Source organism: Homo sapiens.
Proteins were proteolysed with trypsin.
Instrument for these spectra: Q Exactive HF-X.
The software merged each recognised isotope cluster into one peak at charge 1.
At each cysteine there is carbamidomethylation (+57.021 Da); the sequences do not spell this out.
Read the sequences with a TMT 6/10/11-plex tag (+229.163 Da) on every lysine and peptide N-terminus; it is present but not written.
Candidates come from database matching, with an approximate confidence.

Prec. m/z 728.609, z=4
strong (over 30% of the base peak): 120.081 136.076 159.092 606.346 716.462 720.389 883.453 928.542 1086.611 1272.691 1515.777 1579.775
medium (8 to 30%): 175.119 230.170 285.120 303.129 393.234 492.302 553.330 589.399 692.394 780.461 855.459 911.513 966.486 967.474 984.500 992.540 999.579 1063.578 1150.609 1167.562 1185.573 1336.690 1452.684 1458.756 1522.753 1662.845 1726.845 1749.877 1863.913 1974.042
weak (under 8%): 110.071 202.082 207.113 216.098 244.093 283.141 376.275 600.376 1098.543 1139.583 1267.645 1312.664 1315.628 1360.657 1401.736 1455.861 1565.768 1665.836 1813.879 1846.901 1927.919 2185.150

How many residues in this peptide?
Number of residues: 21.

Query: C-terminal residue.
Arginine, i.e. R.

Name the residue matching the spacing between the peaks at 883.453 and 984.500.
The spacing of 101.047 matches threonine (T), whose residue mass is 101.048.

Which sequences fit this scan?
YVNNYTNSFGGEWSAPDTM[+15.9949]KR, 0.99

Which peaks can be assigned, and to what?
  720.39 b4
  136.08 imm(Y)
  1515.78 y12-64
  606.35 b3
  1272.69 y9-64
  1579.78 y12
  928.54 y6-64
  1086.61 y8-64
  716.46 y4-64
  883.45 b5
  120.08 imm(F)
  159.09 imm(W)
  393.23 b1
  492.30 b2
  1662.85 y13-64
  230.17 whole tag
  1336.69 y9
  984.50 b6
  1150.61 y8
  1458.76 y11-64
  992.54 y6
  999.58 y7-64
  780.46 y4
  1167.56 b8-18
  1749.88 y14-64
  855.46 a5
  692.39 a4
  175.12 y1
  1522.75 y11
  967.47 b6-17
  1185.57 b8
  1863.91 y15-64
  1726.85 y13
  966.49 b6-18
  285.12 internal-TNS-18
  303.13 internal-TNS
  1063.58 y7
  1098.54 b7
  202.08 internal-NS
  1401.74 y10-64
  1813.88 y14
  216.10 internal-TN
  244.09 internal-GGE
  1315.63 b9-17
  1927.92 y15